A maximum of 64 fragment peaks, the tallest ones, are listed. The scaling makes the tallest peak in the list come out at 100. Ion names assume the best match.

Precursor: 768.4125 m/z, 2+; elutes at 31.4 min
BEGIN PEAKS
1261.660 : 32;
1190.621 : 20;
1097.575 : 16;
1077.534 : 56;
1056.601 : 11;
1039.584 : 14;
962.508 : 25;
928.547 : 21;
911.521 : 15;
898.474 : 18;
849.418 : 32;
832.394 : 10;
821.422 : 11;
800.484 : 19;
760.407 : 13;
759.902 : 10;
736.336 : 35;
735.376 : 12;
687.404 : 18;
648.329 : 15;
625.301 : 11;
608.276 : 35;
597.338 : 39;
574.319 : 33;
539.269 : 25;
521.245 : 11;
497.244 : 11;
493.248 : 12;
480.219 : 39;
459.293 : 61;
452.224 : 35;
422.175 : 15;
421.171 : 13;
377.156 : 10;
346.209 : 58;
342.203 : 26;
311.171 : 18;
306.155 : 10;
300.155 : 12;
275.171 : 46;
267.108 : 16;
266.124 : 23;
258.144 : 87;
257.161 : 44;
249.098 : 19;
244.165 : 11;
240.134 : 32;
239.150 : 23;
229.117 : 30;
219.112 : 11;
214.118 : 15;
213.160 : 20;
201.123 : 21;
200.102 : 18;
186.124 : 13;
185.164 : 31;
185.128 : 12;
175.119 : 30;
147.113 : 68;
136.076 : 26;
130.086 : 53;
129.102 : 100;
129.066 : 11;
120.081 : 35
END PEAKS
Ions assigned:
129.102 y1-18
130.086 y1-17
147.113 y1
185.128 internal LA
186.124 a3
200.102 internal AQ
201.123 internal VE-28
214.118 b3
229.117 internal VE
249.098 internal EH-18
257.161 y2-18
258.144 y2-17
266.124 internal HQ
267.108 internal EH
275.171 y2
300.155 internal DLA
342.203 internal LLD
346.209 y3
452.224 a5
459.293 y4
480.219 b5
539.269 b10^2
574.319 y5
597.338 y10^2
608.276 b6
687.404 y6
736.336 b7
759.902 precursor-17^2
760.407 precursor-17^2 iso1
800.484 y7
821.422 a8
832.394 b8-17
849.418 b8
911.521 y8-17
928.547 y8
962.508 b9
1039.584 y9-17
1056.601 y9
1077.534 b10
1190.621 b11
1261.660 b12
Assignment: GGVEHQQLLDLAQK
Conf.: 99%
Other candidates: none close
Modified residues: none | Calculated monoisotopic mass: 1534.8104 Da | Share of listed intensity explained: 76% | Cleavages seen: 11 of 13 | Organism: Mus musculus

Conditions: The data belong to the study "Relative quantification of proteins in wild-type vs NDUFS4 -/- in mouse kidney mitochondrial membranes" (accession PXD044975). The sample analysed here came from Mus musculus. Recorded for this sample: material: kidney mitochondrial membranes; genotype: wild type; health: healthy; time: age 4-5 weeks. Peptides were produced with trypsin as the protease. These are HCD spectra acquired on Q Exactive HF.